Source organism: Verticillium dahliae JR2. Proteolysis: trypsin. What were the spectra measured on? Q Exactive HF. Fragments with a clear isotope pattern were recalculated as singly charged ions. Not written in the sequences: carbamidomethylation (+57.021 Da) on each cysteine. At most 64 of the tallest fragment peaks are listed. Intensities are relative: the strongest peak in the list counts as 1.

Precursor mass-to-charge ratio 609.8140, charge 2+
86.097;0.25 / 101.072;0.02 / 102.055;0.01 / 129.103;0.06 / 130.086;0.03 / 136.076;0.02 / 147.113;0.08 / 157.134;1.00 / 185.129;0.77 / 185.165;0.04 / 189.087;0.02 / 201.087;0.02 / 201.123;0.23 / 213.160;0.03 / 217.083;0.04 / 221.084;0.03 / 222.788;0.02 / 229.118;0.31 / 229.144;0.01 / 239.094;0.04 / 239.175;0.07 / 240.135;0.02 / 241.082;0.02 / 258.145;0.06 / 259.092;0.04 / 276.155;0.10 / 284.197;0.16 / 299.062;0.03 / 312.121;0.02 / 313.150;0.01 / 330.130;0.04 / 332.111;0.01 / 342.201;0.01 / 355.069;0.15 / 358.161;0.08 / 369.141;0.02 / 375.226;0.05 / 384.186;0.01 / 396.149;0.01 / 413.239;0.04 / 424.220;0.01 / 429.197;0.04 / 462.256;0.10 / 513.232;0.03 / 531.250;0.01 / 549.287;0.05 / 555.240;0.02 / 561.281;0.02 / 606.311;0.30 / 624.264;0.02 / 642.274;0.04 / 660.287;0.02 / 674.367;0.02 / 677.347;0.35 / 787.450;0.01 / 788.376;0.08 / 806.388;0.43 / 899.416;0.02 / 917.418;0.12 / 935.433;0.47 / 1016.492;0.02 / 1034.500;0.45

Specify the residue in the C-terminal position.
Residue: lysine (K).

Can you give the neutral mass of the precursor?
1217.613 Da, where the mass equals 2 times (m/z − 1.00728).

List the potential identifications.
AIVEEAGSSVEK
Confidence in the match: 0.99
Alternative assignments: none in contention

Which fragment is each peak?
86.10 imm. L/I | 102.06 imm. E | 129.10 y_1-H2O+ | 130.09 y_1-NH3+ | 147.11 y_1+ | 157.13 a_2+ | 185.13 b_2+ | 185.17 int(IV-CO) | 201.09 int(EA) | 201.12 int(VE-CO) | 213.16 int(IV) | 229.12 int(VE) | 241.08 int(EE-H2O) | 258.15 y_2-H2O+ | 259.09 int(EE) | 276.16 y_2+ | 284.20 b_3+ | 312.12 int(EEA-H2O) | 330.13 int(EEA) | 342.20 int(IVE) | 358.16 int(VEE) | 375.23 y_3+ | 413.24 b_4+ | 429.20 int(VEEA) | 462.26 y_4+ | 549.29 y_5+ | 606.31 y_6+ | 677.35 y_7+ | 788.38 y_8-H2O+ | 806.39 y_8+ | 917.42 y_9-H2O+ | 935.43 y_9+ | 1016.49 y_10-H2O+ | 1034.50 y_10+

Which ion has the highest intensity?
m/z 157.134 represents a_2+, namely the first 2 residues (AI), charge 1+, minus CO.

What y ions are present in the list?
y1, y2, y3, y4, y5, y6, y7, y8, y9 and y10.

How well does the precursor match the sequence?
We calculate m/z 609.8142, so the error is -0.4 ppm.